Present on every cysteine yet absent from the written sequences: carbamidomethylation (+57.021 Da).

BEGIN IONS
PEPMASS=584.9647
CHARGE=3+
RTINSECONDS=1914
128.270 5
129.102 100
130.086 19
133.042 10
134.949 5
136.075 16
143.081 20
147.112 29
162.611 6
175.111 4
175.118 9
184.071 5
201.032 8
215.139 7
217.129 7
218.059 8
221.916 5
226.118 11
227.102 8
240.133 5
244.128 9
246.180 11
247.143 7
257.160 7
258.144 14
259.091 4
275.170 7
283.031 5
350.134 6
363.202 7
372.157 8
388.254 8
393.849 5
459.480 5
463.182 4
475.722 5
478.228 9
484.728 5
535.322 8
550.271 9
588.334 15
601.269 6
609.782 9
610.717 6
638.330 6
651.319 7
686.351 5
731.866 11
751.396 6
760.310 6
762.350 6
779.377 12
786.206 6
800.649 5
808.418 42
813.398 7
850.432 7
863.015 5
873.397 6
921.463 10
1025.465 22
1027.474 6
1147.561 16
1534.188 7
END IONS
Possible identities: {"KYADKPEAGEEFIQK": "confident, 99%"}
Formula: C79H121N19O26; Theoretical neutral mass: 1751.8730 Da; Precursor error: -0.4 ppm; Share of listed intensity explained: 44%; Source protein: 3-hydroxyacyl-CoA dehydrogenase (HADH, A0A671WSK9); Protein's organism: Sparus aurata
Peaks accounted for:
147.11: y_1
275.17: y_2
388.25: y_3
535.32: y_4
850.43: y_7
921.46: y_8
1147.56: y_10
638.33: y_11^2+
363.20: b_3
478.23: b_4
609.78: b_11^2+
129.10: y_1-H2O
130.09: y_1-NH3
257.16: y_2-H2O
258.14: y_2-NH3
686.35: b_6-NH3
601.27: b_11-NH3^2+
350.13: internal YAD
463.18: internal GEEF
136.08: Y immonium
Likely interfering peptide: AAGCGYENVVK, 2+, precursor 584.28. Ions: b_2 143.08, y_2 246.18, y_5 588.33, y_6 751.40, y_7 808.42, y_9 1025.47

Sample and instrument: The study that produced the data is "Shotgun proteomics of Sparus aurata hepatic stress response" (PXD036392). Species sampled: Sparus aurata. Recorded for this sample: material: liver; trial: overcrowding; time: 54 days. The proteins were cleaved with trypsin. Mass spectrometer used: Q Exactive.